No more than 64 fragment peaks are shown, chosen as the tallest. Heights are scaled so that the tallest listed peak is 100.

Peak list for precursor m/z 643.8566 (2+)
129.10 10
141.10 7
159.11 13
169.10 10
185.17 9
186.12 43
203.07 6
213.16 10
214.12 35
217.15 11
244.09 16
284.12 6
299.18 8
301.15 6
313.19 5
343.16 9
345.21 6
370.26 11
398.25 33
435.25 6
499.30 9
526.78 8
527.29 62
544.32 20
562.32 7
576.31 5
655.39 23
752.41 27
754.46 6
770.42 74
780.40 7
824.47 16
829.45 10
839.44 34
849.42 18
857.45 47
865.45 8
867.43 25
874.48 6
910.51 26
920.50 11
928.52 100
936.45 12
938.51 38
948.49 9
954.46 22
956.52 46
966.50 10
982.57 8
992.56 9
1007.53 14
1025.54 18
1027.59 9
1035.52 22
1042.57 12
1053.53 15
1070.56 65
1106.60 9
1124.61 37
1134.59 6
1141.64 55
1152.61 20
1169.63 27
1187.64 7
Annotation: 928.52: a9, 770.42: b7, 1070.56: b10, 527.29: b5, 1141.64: a11, 857.45: b8, 956.52: b9, 186.12: VN-CO internal, 938.51: b9-H2O, 214.12: VN internal, 839.44: b8-H2O, 398.25: b4, 752.41: b7-H2O, 1169.63: b11, 655.39: b6, 1152.61: b11-NH3, 1053.53: b10-NH3, 1042.57: a10, 370.26: a4, 217.15: y2, 829.45: a8, 499.30: a5, 526.78: b10-H2O^2, 299.18: b3, 301.15: SVN internal, 203.07: DS internal, 576.31: b11-H2O^2, 313.19: y3-H2O
Proposed peptides:
1) RAAVEKDSVNVV - confident, 99%
Explained intensity: 65%
Cleavages seen: 9 of 11
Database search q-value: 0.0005
Measured neutral mass: 1285.699 Da
Specificity: one end was not made by the enzyme

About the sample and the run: Origin (species): Caenorhabditis elegans. Experimental condition: strain: syp-4::ha(ie29); gfp::cosa-1(meIs8); genotype: HA-tagged SYP-4, GFP-tagged COSA-1; material: meiotic nuclei from germline; time: young adult (48 hours after L1); medium: peptone-enriched nematode growth medium with E. coli OP50; treatment: bait: anti-HA antibody (SYP-4::HA); extract: anti-HA immunoprecipitation, in-gel digestion. Proteolysis: chymotrypsin.